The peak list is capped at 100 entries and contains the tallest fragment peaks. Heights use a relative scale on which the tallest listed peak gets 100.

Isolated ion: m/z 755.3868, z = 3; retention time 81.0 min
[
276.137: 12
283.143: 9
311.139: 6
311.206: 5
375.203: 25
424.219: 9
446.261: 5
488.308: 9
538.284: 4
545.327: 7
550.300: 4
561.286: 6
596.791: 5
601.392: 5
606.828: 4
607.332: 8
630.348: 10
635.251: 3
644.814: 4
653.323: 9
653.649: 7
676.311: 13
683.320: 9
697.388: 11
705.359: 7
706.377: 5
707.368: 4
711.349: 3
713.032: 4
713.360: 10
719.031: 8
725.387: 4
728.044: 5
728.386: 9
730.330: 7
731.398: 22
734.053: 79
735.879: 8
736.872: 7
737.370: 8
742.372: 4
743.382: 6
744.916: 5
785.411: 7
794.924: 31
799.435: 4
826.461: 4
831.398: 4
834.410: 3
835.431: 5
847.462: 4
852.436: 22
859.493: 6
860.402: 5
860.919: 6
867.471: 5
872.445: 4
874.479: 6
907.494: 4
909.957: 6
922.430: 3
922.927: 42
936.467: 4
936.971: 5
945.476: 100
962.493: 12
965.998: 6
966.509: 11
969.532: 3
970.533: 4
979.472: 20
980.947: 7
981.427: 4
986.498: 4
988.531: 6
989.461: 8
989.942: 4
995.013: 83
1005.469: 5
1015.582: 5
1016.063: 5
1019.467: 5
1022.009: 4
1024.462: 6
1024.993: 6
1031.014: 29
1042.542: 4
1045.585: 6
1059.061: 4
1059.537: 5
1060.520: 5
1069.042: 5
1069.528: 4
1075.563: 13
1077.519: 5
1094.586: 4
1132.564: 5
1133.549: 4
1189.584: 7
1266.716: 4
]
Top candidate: M[Oxidation]KVWDSLEALSEKGEVLEGK
Estimated confidence: very strong
Modifications: oxidation on M1 | Calculated mass: 2263.1406 Da | Precursor error: -0.9 ppm | Explained intensity: 54% | Bonds covered: 14 of 19 | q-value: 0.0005 | Neutral mass: 2263.139 Da
Matched peaks: [(446.261, "y4"), (545.327, "y5"), (731.398, "y7"), (859.493, "y8"), (988.531, "y9"), (1075.563, "y10"), (538.284, "y10++"), (630.348, "y12++"), (794.924, "y15++"), (852.436, "y16++"), (945.476, "y17++"), (995.013, "y18++"), (1059.061, "y19++"), (706.377, "y19+++"), (276.137, "b2"), (375.203, "b3"), (561.286, "b4"), (676.311, "b5"), (1005.469, "b8"), (1189.584, "b10"), (909.957, "b16++"), (1031.014, "b18++"), (1059.537, "b19++"), (970.533, "y9-H2O"), (936.467, "y17-H2O++"), (936.971, "y17-NH3++"), (986.498, "y18-NH3++"), (311.206, "b3-CH4SO"), (1022.009, "b18-H2O++"), (734.053, "parent-CH4SO+++")]

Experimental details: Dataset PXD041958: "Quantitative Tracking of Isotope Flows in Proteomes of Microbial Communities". Sample conditions: organism: acid mine drainage microbial community; material: biofilm; time: time point 0; setting: laboratory bioreactor, 40 °C, aerobic. The proteins were cleaved with trypsin. Note that the data were acquired on LTQ Orbitrap Velos with CID fragmentation.